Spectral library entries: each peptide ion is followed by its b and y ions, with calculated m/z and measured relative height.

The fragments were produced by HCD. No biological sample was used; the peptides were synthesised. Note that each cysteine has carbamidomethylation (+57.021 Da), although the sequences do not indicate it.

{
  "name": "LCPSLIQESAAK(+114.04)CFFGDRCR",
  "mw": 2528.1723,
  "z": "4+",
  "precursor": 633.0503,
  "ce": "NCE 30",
  "masses": [175.119,246.129,274.122,491.251,559.237,571.291,680.306,684.375,691.332,715.824,720.342,751.343,752.693,794.859,859.380,923.410,979.952,1036.494,1080.010],
  "heights": [8,22,51,6,6,7,10,6,6,21,5,20,100,46,58,95,40,19,29],
  "label": ["y1","y3 2+","b2","y3","y8 2+","b5","y9 2+","b6","y16 3+","y10 2+","y17 3+","y11 2+","y18 3+","y12 2+","y13 2+","y14 2+","y15 2+","y16 2+","y17 2+"]
}

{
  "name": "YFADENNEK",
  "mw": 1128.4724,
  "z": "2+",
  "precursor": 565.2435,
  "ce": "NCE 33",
  "masses": [147.113,276.155,311.139,382.176,390.198,504.241,633.284,748.311,819.348,966.416],
  "heights": [4,4,22,1,10,12,21,30,100,27],
  "label": ["y1","y2","b2","b3","y3","y4","y5","y6","y7","y8"]
}

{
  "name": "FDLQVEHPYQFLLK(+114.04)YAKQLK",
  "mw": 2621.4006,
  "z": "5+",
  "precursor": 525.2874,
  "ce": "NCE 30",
  "masses": [147.113,260.197,263.103,369.229,375.729,376.187,388.255,406.924,496.798,504.245,516.350,553.340,565.269,585.338,587.388,603.314,609.882,629.299,631.024,674.039,683.416,702.833,707.061,747.446,749.748,750.451,828.977,877.504,992.589,1105.673,1129.531,1257.590],
  "heights": [8,5,20,3,2,6,5,2,31,7,4,100,6,6,6,3,41,20,4,3,26,4,13,3,7,24,2,13,7,3,4,6],
  "label": ["y1","y2","b2","y8 3+","y6 2+","b3","y3","y9 3+","y7 2+","b4","y4","y8 2+","b9 2+","y13 3+","y5","b5","y9 2+","b10 2+","y14 3+","y15 3+","y10 2+","b11 2+","y16 3+","y11 2+","y17 3+","y6","y12 2+","y13 2+","y7","y8","b9","b10"]
}

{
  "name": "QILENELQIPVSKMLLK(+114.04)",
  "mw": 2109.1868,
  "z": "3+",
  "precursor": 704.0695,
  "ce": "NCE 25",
  "masses": [242.150,261.156,355.234,515.310,571.852,598.320,635.881,692.423,746.459,756.945,813.966,833.491,840.446,878.487,925.526,932.560,935.029,968.505,1029.613,1081.589,1142.697,1270.755],
  "heights": [10,3,3,71,10,4,2,6,2,4,12,10,12,12,2,6,30,22,100,6,11,5],
  "label": ["b2","y1","b3","y8 2+","y9 2+","b5","y10 2+","y11 2+","y5","y12 2+","y13 2+","y6","b7","y14 2+","b16 2+","y7","y15 2+","b8","y8","b9","y9","y10"]
}